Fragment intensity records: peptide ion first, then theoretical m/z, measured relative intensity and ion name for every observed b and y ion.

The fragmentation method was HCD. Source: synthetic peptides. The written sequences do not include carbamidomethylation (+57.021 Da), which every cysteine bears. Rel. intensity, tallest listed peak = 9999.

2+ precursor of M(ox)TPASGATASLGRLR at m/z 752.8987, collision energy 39
1256.707;1048 [y13] 1159.654;613 [y12] 1088.617;868 [y11] 1001.585;787 [y10]
873.526;684 [y8] 772.479;507 [y7] 701.442;423 [y6] 679.381;853 [y14++]
628.857;9999 [y13++] 580.331;548 [y12++] 544.812;950 [y11++] 501.296;746 [y10++]
288.203;609 [y2] 249.090;1283 [b2] 175.119;3166 [y1]

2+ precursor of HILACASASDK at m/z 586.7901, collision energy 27
1035.514;1653 [y10] 1026.467;437 [b10] 922.430;9999 [y9] 911.440;176 [b9]
824.408;201 [b8] 809.346;2038 [y8] 753.371;183 [b7] 738.309;817 [y7]
666.339;260 [b6] 595.302;179 [b5] 578.278;898 [y6] 518.261;172 [y10++]
507.241;361 [y5] 461.719;29 [y9++] 435.271;453 [b4] 420.209;305 [y4]
412.708;21 [b8++] 405.177;17 [y8++] 377.189;43 [b7++] 364.234;913 [b3]
349.172;512 [y3] 333.673;29 [b6++] 262.140;372 [y2] 251.150;7397 [b2]
147.113;474 [y1]

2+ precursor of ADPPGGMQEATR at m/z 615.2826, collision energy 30
1043.494;169 [y10] 946.441;1308 [y9] 849.388;424 [y8] 792.367;129 [y7]
735.345;59 [y6] 604.305;81 [y5] 579.764;21 [y11++] 522.251;9999 [y10++]
476.246;27 [y4] 473.724;1700 [y9++] 381.177;76 [b4] 347.204;84 [y3]
284.124;90 [b3] 187.071;70 [b2] 175.119;64 [y1]

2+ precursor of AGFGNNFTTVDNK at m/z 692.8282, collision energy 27
1313.612;138 [y12] 1256.591;360 [y11] 1238.544;179 [b12] 1124.501;713 [b11]
1109.522;7094 [y10] 1052.501;3015 [y9] 1009.474;409 [b10] 938.458;4428 [y8]
910.405;294 [b9] 824.415;6254 [y7] 809.358;433 [b8] 708.310;1139 [b7]
677.346;9999 [y6] 657.310;1332 [y12++] 628.799;4221 [y11++] 576.299;5732 [y5]
561.242;983 [b6] 555.265;529 [y10++] 526.754;272 [y9++] 475.251;3891 [y4]
469.733;125 [y8++] 447.199;1085 [b5] 376.183;9540 [y3] 333.156;1263 [b4]
276.134;1504 [b3] 261.156;6908 [y2] 147.113;1432 [y1] 129.066;405 [b2]

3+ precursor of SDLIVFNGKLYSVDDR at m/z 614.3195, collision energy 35
1166.580;2092 [y10] 1052.537;2189 [y9] 995.516;1178 [y8] 867.421;7045 [y7]
763.404;1756 [y13++] 754.337;7597 [y6] 706.862;4357 [y12++] 657.328;4804 [y11++]
591.273;5087 [y5] 583.794;2004 [y10++] 528.303;451 [b5] 526.772;1192 [y9++]
504.241;1099 [y4] 498.261;864 [y8++] 429.234;2181 [b4] 405.173;1561 [y3]
316.150;9999 [b3] 290.146;8427 [y2] 203.066;4941 [b2] 175.119;8529 [y1]

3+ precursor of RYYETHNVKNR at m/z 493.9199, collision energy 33
713.325;7465 [b5] 630.368;9999 [y5] 612.278;5263 [b4] 516.325;5776 [y4]
482.717;3352 [b7++] 417.257;3313 [y3] 384.217;3496 [y6++]

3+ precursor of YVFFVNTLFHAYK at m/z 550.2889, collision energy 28
1092.584;3093 [y9] 993.515;3095 [y8] 879.472;1847 [y7] 778.425;1756 [y6]
693.864;9999 [y11++] 665.341;2438 [y5] 620.330;2553 [y10++] 546.795;3300 [y9++]
518.272;1649 [y4] 263.139;4331 [b2] 147.113;1612 [y1]

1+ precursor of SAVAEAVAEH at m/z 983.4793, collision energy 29
896.447;123 [y9] 828.410;2054 [b9] 825.410;692 [y8] 726.342;2148 [y7]
699.367;3530 [b8] 655.305;1483 [y6] 628.330;5478 [b7] 529.262;9999 [b6]
526.262;4091 [y5] 458.225;3591 [b5] 455.225;4487 [y4] 356.156;9023 [y3]
329.182;2120 [b4] 285.119;2392 [y2] 258.145;1479 [b3] 159.076;236 [b2]
156.077;4604 [y1]

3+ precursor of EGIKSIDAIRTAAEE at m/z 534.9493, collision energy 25
860.447;76 [y8] 814.430;251 [b8] 789.410;106 [y7] 743.393;365 [b7]
728.394;9999 [b14++] 676.326;317 [y6] 663.872;6293 [b13++] 652.346;86 [y12++]
628.366;1788 [b6] 628.354;1788 [b12++] 592.835;198 [b11++] 542.311;773 [b10++]
515.282;199 [b5] 428.250;222 [b4] 407.719;50 [b8++] 372.200;98 [b7++]
348.140;155 [y3] 300.155;168 [b3] 277.103;401 [y2] 187.071;169 [b2]
148.060;5771 [y1]

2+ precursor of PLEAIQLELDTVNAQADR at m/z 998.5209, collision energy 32
1785.898;231 [y16] 1656.855;667 [y15] 1585.818;1196 [y14] 1472.734;3564 [y13]
1344.675;3972 [y12] 1231.591;4130 [y11] 1102.549;2995 [y10] 1007.577;228 [b9]
989.465;2646 [y9] 894.493;490 [b8] 874.438;2885 [y8] 773.390;735 [y7]
765.451;648 [b7] 674.322;1413 [y6] 652.366;1869 [b6] 560.279;778 [y5]
524.308;2035 [b5] 489.242;632 [y4] 411.224;9999 [b4] 361.183;767 [y3]
340.187;5527 [b3] 290.146;377 [y2] 211.144;3698 [b2] 175.119;1758 [y1]

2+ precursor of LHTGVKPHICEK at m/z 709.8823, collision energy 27
1168.614;8212 [y10] 1143.609;248 [b10] 1067.567;3235 [y9] 1010.545;421 [y8]
983.578;1415 [b9] 911.477;1977 [y7] 870.494;774 [b8] 783.382;4943 [y6]
733.436;499 [b7] 686.329;458 [y5] 653.340;4526 [y11++] 636.830;2378 [b11++]
636.383;1344 [b6] 584.811;3195 [y10++] 572.308;531 [b10++] 549.270;1007 [y4]
508.288;2057 [b5] 436.186;3056 [y3] 409.219;397 [b4] 352.198;2272 [b3]
276.155;482 [y2] 251.150;9999 [b2] 147.113;156 [y1]

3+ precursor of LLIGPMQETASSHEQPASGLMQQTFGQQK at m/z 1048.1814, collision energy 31
1520.753;4243 [y14] 1402.142;1910 [y26++] 1373.632;770 [y25++] 1352.663;2079 [y12]
1265.631;1748 [y11] 1208.609;475 [y10] 1195.556;1471 [y22++] 1131.034;1472 [y21++]
1095.525;2359 [y9] 1080.511;479 [y20++] 1044.992;654 [y19++] 964.485;2033 [y8]
836.426;1850 [y7] 760.880;1893 [y14++] 708.367;3381 [y6] 607.320;2898 [y5]
460.251;3823 [y4] 340.259;540 [b3] 227.175;9999 [b2]

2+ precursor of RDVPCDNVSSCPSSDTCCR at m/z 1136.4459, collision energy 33
1676.664;1633 [b15] 1529.578;4184 [y13] 1316.466;754 [y11] 1290.520;1104 [b11]
1229.434;301 [y10] 1142.402;328 [y9] 1130.490;644 [b10] 1043.458;716 [b9]
982.372;1344 [y8] 956.425;980 [b8] 951.348;399 [y16++] 857.357;273 [b7]
743.314;9999 [b6] 596.228;8031 [y4] 371.204;1346 [b3] 272.135;3083 [b2]
175.119;1066 [y1]